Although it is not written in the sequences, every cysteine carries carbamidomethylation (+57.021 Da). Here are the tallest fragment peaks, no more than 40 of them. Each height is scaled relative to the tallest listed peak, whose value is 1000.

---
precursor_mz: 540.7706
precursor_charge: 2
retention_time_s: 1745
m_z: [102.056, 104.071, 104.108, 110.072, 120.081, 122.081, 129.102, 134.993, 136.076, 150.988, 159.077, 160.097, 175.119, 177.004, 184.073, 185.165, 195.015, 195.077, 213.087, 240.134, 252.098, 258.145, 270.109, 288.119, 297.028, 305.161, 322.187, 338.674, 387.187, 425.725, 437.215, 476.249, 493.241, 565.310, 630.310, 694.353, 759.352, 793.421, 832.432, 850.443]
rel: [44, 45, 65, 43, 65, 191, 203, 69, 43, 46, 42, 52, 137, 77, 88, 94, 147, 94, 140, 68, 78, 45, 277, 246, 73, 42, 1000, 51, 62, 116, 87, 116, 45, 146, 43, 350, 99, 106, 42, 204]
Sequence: [Acetyl]-STGVEKDFR [99%]
Modified residues: acetylation on the N-terminus
Theoretical neutral mass: 1079.5247 Da
Precursor error: +1.8 ppm
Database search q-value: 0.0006
Precursor neutral mass: 1079.527 Da
Stretches of unproven order: none
Identified fragments:
m/z 102.056: a1
m/z 120.081: immonium F
m/z 159.077: int(TG)
m/z 175.119: y1
m/z 213.087: b2-H2O
m/z 240.134: int(EK-H2O)
m/z 258.145: int(EK)
m/z 270.109: b3-H2O
m/z 288.119: b3
m/z 305.161: y2-NH3
m/z 322.187: y2
m/z 338.674: y5-H2O++
m/z 387.187: b4
m/z 425.725: y7++
m/z 437.215: y3
m/z 476.249: y8++
m/z 565.310: y4
m/z 694.353: y5
m/z 759.352: b7
m/z 793.421: y6
m/z 832.432: y7-H2O
m/z 850.443: y7

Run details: Sample organism: Macrostomum lignano. The protease used was trypsin. Measured on Q Exactive (HCD).